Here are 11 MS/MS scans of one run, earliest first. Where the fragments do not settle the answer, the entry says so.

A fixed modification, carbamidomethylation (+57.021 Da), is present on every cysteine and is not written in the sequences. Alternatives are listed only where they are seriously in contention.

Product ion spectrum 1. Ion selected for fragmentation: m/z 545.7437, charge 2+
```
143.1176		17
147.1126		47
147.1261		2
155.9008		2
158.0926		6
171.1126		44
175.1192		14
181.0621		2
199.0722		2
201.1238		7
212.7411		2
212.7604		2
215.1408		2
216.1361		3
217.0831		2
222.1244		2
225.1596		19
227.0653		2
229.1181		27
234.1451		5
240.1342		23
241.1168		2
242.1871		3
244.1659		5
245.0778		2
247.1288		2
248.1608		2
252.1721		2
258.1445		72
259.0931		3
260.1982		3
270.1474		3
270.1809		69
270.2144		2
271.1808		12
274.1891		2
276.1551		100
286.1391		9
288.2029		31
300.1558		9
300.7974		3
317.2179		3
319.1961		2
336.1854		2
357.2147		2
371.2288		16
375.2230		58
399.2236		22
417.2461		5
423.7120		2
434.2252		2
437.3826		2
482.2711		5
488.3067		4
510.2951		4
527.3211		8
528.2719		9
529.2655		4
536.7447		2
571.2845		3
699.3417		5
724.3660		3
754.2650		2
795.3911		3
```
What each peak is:
* 147.1126 = y1
* 217.0831 = a2
* 227.0653 = b2-H2O
* 245.0778 = b2
* 248.1608 = y2
* 319.1961 = y3
* 423.7120 = y8++
* 434.2252 = y4
* 536.7447 = precursor-H2O++
* 571.2845 = y5
* 699.3417 = y7
Proposed peptides:
1. EDFGAHDATK [0.90]
Share of listed intensity explained: 10%
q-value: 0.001
Precursor neutral mass: 1089.473 Da

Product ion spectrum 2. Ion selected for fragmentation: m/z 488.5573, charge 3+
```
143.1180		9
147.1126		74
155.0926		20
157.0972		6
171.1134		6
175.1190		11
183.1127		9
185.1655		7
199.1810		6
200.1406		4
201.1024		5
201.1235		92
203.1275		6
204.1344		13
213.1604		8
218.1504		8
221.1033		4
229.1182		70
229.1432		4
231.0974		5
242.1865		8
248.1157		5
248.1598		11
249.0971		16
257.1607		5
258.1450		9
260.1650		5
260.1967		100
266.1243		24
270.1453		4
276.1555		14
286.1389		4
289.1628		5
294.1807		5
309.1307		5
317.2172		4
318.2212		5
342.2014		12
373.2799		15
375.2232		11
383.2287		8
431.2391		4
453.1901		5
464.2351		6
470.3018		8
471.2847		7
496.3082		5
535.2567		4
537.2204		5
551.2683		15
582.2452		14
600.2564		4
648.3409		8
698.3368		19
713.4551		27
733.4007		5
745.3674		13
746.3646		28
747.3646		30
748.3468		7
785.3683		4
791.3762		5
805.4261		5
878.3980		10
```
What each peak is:
* 147.1126 = y1
* 248.1598 = y2
* 464.2351 = y4
* 551.2683 = y5
* 582.2452 = b5
* 698.3368 = y6
* 785.3683 = y7
Proposed peptides:
1. LCHGNPSFSSETK [0.99]
Share of listed intensity explained: 16%
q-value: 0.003
Precursor neutral mass: 1462.650 Da

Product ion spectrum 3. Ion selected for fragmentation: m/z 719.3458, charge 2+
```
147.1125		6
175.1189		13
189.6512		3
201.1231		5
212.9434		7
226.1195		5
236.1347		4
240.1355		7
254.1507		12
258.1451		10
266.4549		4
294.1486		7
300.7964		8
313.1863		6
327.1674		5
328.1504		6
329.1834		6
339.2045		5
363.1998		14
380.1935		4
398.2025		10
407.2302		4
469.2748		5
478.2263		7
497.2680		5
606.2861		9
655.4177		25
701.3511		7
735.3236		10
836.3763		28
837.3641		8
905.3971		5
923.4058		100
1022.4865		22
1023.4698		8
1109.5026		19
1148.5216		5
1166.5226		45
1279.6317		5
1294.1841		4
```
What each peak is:
* 175.1189 = y1
* 201.1231 = internal SL
* 240.1355 = internal SLG-H2O
* 254.1507 = b3-H2O
* 258.1451 = internal SLG
* 329.1834 = b4
* 363.1998 = y3
* 398.2025 = b5-H2O
* 478.2263 = y4
* 497.2680 = b6-H2O
* 606.2861 = y5
* 735.3236 = y6
* 836.3763 = y7
* 905.3971 = y8-H2O
* 923.4058 = y8
* 1022.4865 = y9
* 1109.5026 = y10
* 1148.5216 = y11-H2O
* 1166.5226 = y11
* 1279.6317 = y12
Proposed peptides:
1. ASLGSVSTEQDSTR [0.99]
Share of listed intensity explained: 73%
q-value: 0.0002
Precursor neutral mass: 1436.677 Da

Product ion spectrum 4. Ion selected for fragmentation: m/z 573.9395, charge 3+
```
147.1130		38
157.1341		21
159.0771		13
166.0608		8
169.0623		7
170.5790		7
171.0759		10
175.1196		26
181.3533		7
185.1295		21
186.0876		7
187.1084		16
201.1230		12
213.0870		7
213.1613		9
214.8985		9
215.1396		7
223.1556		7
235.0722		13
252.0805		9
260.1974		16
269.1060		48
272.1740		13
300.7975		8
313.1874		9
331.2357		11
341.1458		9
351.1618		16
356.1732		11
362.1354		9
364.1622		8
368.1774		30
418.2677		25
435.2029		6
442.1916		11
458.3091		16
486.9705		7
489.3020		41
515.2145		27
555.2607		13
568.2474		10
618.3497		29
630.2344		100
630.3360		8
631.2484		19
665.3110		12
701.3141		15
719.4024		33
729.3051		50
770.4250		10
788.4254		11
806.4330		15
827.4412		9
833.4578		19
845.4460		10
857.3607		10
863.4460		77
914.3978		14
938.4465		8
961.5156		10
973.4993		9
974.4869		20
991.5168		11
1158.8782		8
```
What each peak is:
* 147.1130 = y1
* 157.1341 = internal AI-CO
* 159.0771 = internal AS
* 185.1295 = internal AI
* 186.0876 = internal QG
* 201.1230 = y4-NH3++
* 260.1974 = y2
* 269.1060 = b2
* 331.2357 = y3
* 368.1774 = b3
* 418.2677 = y4
* 489.3020 = y5
* 515.2145 = b4
* 618.3497 = y6
* 630.2344 = b5
* 665.3110 = b6-CH4SO
* 701.3141 = a6
* 719.4024 = y7
* 729.3051 = b6
* 788.4254 = y8-H2O
* 806.4330 = y8
* 845.4460 = y9-H2O
* 857.3607 = b7
* 863.4460 = y9
* 914.3978 = b8
* 973.4993 = y10-H2O
* 974.4869 = y10-NH3
* 991.5168 = y10
Proposed peptides:
1. MHVM(ox)DVQGSTEASAIK [0.99]
Share of listed intensity explained: 66%
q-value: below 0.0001
Precursor neutral mass: 1718.797 Da

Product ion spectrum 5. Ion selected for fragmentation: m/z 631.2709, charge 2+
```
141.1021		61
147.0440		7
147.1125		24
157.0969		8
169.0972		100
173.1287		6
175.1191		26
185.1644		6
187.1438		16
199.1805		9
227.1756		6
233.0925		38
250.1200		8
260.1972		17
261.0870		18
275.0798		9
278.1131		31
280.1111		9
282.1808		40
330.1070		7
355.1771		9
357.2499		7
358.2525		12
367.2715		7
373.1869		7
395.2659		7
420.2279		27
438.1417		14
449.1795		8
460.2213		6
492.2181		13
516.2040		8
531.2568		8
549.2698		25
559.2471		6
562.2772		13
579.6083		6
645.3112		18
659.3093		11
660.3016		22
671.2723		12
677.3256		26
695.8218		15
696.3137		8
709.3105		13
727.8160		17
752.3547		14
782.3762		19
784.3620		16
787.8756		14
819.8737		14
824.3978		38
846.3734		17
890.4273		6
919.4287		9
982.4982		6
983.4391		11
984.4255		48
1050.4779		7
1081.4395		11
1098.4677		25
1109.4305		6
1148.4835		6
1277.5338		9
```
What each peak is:
* 147.1125 = y1
* 250.1200 = a2
* 260.1972 = y2
* 261.0870 = b2-NH3
* 278.1131 = b2
* 420.2279 = y3
* 438.1417 = b3
* 531.2568 = y4-H2O
* 549.2698 = y4
* 659.3093 = y5-H2O
* 660.3016 = y5-NH3
* 677.3256 = y5
* 824.3978 = y6
* 984.4255 = y7
* 1081.4395 = y8-NH3
* 1098.4677 = y8
Proposed peptides:
1. YNCFQECLK [0.99]
Share of listed intensity explained: 34%
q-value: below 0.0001
Precursor neutral mass: 1260.527 Da

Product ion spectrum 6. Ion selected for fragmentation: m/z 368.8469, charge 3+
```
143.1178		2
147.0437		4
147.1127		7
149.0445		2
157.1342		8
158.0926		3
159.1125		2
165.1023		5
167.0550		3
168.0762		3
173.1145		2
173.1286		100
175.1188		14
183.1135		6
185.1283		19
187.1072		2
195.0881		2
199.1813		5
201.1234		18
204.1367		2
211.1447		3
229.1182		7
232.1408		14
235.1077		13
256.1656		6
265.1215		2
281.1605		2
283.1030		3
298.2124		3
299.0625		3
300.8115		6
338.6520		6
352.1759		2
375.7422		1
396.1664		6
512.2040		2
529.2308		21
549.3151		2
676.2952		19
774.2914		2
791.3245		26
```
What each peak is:
* 158.0926 = y1-NH3
* 173.1286 = a2
* 175.1188 = y1
* 183.1135 = b2-H2O
* 195.0881 = internal HG
* 201.1234 = b2
* 229.1182 = internal ID
* 232.1408 = y2
* 265.1215 = y4++
* 338.6520 = y5++
* 352.1759 = y3-NH3
* 396.1664 = y6++
* 512.2040 = y4-NH3
* 529.2308 = y4
* 676.2952 = y5
* 774.2914 = y6-NH3
* 791.3245 = y6
Proposed peptides:
1. SLIDFCHGR [0.99]
Share of listed intensity explained: 70%
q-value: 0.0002
Precursor neutral mass: 1103.519 Da

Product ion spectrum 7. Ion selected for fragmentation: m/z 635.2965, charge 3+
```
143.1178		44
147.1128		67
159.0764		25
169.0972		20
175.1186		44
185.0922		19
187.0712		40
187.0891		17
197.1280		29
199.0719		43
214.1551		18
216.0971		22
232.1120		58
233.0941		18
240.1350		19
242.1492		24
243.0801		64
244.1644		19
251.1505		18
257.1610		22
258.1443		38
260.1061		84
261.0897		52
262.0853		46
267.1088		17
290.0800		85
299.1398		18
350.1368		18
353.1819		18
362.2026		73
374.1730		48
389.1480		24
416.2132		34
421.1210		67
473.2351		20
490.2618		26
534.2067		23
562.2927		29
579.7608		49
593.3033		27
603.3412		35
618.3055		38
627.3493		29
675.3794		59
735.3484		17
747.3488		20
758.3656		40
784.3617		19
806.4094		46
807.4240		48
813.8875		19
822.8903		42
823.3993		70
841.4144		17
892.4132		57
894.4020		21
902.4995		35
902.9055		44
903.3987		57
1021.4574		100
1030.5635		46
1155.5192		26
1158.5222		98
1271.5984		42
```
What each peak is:
* 147.1128 = y1
* 232.1120 = a2
* 257.1610 = y2-H2O
* 258.1443 = y2-NH3
* 260.1061 = b2
* 362.2026 = y3
* 374.1730 = internal EML
* 389.1480 = b3
* 421.1210 = internal CEM
* 473.2351 = y4-NH3
* 490.2618 = y4
* 534.2067 = internal CEML
* 579.7608 = y9++
* 603.3412 = y5
* 758.3656 = y12++
* 813.8875 = y13-H2O++
* 822.8903 = y13++
* 823.3993 = y13++ iso1
* 892.4132 = y7
* 894.4020 = y14-NH3++
* 902.9055 = y14++
* 1021.4574 = y8
* 1158.5222 = y9
* 1271.5984 = y10
Proposed peptides:
1. VCEMLLHECELQSQK [0.99]
Share of listed intensity explained: 48%
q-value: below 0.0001
Precursor neutral mass: 1902.868 Da

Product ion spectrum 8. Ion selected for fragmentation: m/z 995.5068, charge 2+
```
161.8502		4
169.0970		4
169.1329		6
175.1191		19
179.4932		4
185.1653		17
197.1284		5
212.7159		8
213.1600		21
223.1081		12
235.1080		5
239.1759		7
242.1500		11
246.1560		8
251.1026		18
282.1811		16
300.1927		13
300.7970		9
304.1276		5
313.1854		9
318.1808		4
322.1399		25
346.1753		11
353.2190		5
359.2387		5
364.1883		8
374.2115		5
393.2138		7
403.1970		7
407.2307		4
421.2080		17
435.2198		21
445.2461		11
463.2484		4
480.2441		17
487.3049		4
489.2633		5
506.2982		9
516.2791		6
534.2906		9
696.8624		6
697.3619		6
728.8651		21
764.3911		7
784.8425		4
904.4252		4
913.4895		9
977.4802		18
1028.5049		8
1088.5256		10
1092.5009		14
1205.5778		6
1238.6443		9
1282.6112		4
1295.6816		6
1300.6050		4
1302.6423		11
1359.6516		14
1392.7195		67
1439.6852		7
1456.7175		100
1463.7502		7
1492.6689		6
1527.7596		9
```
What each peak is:
* 169.0970 = internal AP
* 175.1191 = y1
* 185.1653 = a2
* 213.1600 = b2
* 223.1081 = internal SY-CO
* 235.1080 = internal YA
* 242.1500 = internal QL
* 246.1560 = y2
* 251.1026 = internal SY
* 282.1811 = b3-H2O
* 300.1927 = b3
* 304.1276 = internal SYA-H2O
* 313.1854 = internal QLA
* 322.1399 = internal SYA
* 346.1753 = internal LSY-H2O
* 359.2387 = y3
* 364.1883 = internal LSY
* 435.2198 = internal LSYA
* 445.2461 = b4-H2O
* 463.2484 = b4
* 480.2441 = internal PGPLD
* 487.3049 = y4
* 506.2982 = a5
* 516.2791 = b5-H2O
* 534.2906 = b5
* 696.8624 = y13-CH4SO++
* 697.3619 = y13-CH4SO++ iso1
* 728.8651 = y13++
* 764.3911 = y14++
* 977.4802 = y8
* 1028.5049 = y9-CH4SO
* 1092.5009 = y9
* 1205.5778 = y10
* 1238.6443 = y11-CH4SO
* 1302.6423 = y11
* 1359.6516 = y12
* 1392.7195 = y13-CH4SO
* 1439.6852 = y13-NH3
* 1456.7175 = y13
* 1463.7502 = y14-CH4SO
* 1527.7596 = y14
Proposed peptides:
1. VLSYAPGPLDTNM(ox)QQLAR [0.99]
Share of listed intensity explained: 81%
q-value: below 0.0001
Precursor neutral mass: 1988.999 Da

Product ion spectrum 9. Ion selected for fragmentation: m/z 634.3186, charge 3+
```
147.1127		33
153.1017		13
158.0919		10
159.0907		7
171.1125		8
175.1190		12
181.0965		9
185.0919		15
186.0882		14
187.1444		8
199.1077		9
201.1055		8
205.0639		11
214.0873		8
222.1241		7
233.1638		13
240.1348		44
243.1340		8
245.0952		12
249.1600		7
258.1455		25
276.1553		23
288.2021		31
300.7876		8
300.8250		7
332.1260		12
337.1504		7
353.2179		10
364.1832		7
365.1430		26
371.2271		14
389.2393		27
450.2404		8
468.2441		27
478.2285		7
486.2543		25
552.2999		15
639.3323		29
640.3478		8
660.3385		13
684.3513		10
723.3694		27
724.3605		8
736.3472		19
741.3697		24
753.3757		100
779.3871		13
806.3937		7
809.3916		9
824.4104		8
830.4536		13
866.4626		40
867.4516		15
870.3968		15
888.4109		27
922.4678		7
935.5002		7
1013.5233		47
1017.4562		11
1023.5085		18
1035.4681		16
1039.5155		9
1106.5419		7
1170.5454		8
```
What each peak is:
* 147.1127 = y1
* 171.1125 = internal PT-CO
* 181.0965 = internal PT-H2O
* 199.1077 = internal PT
* 205.0639 = internal GM(ox)
* 240.1348 = b2-H2O
* 243.1340 = internal LE
* 258.1455 = b2
* 276.1553 = y2
* 353.2179 = b3-H2O
* 364.1832 = internal SYL
* 365.1430 = internal NSY
* 371.2271 = b3
* 389.2393 = y3
* 468.2441 = b4-H2O
* 478.2285 = internal LNSY
* 486.2543 = b4
* 552.2999 = y4
* 639.3323 = y5
* 684.3513 = b6
* 723.3694 = b7-H2O
* 724.3605 = b7-NH3
* 736.3472 = y6-NH3
* 741.3697 = b7
* 753.3757 = y6
* 824.4104 = b8-CH4SO
* 866.4626 = y7
* 870.3968 = b8-H2O
* 888.4109 = b8
* 1013.5233 = y8
* 1017.4562 = b9-H2O
* 1035.4681 = b9
Proposed peptides:
1. EKLDPTGM(ox)FLNSYLEK [0.99]
Share of listed intensity explained: 68%
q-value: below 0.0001
Precursor neutral mass: 1899.934 Da

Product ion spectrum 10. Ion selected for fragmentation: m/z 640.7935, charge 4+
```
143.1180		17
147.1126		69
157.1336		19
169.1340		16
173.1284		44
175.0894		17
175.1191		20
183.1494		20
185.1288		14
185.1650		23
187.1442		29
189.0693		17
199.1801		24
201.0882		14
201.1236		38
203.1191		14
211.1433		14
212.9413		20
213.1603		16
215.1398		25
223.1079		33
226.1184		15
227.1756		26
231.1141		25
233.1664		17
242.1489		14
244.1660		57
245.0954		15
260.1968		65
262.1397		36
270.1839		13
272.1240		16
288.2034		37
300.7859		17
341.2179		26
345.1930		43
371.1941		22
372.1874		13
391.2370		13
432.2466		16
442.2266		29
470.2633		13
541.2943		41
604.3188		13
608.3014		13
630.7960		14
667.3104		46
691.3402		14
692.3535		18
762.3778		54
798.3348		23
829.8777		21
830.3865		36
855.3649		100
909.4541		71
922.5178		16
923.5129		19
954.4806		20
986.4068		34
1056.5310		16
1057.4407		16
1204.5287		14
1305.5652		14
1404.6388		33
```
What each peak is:
* 147.1126 = y1
* 173.1284 = a2
* 201.1236 = b2
* 262.1397 = y2
* 372.1874 = y3-H2O
* 667.3104 = y5
* 798.3348 = y6
* 855.3649 = y7
* 986.4068 = y8
* 1057.4407 = y9
* 1404.6388 = b13
Proposed peptides:
1. VTYLVHDFEEGGGVAMGMYNQDK [0.90]
Share of listed intensity explained: 27%
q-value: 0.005
Precursor neutral mass: 2559.145 Da

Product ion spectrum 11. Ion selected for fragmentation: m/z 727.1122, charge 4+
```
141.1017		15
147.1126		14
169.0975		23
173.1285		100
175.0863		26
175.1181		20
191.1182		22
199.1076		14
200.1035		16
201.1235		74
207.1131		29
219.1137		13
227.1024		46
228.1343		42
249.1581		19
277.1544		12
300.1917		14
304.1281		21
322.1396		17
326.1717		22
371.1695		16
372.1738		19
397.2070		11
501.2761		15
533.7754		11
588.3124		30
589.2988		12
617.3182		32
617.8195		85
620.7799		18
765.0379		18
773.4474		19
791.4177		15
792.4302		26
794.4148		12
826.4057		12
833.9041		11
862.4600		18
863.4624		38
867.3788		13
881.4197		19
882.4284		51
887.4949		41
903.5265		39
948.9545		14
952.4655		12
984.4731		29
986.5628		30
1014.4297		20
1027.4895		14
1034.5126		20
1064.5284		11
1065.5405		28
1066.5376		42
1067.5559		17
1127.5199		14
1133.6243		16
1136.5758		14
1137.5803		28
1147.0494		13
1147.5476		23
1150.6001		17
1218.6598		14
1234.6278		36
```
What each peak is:
* 173.1285 = a2
* 175.1181 = y1
* 201.1235 = b2
* 300.1917 = b3
* 326.1717 = internal PEV
* 397.2070 = internal PEVA
* 501.2761 = y4
* 588.3124 = y5
* 589.2988 = y15+++
* 765.0379 = y20+++
* 948.9545 = y16++
* 984.4731 = y17++
* 1067.5559 = y9
* 1147.0494 = y20++
* 1147.5476 = y20++ iso1
* 1150.6001 = y10-CH4SO
Proposed peptides:
1. SLVQANPEVAMDSIVHM(ox)TQHISPTQR [0.65]
2. SLVQANPEVAM(ox)DSIVHMTQHISPTQR [0.25]
Precursor neutral mass: 2904.420 Da
Another precursor seems to contribute: SSFFVNGLTLGGQK/2 at m/z 727.89, with y1 147.1126, b3 322.1396, y8 773.4474, y9 887.4949, y10 986.5628, y11 1133.6243

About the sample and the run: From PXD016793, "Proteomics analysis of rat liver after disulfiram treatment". The sample originates from Rattus norvegicus. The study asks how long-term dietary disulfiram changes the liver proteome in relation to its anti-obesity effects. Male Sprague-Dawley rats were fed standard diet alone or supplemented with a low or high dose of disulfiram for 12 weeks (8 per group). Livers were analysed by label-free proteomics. Sample details: strain: Sprague-Dawley; material: liver; treatment: none (standard diet alone); dose: 0 mg/kg body weight; medium: standard diet; time: 12 weeks. Digestion protease: trypsin. How were the spectra acquired? On Q Exactive, using HCD.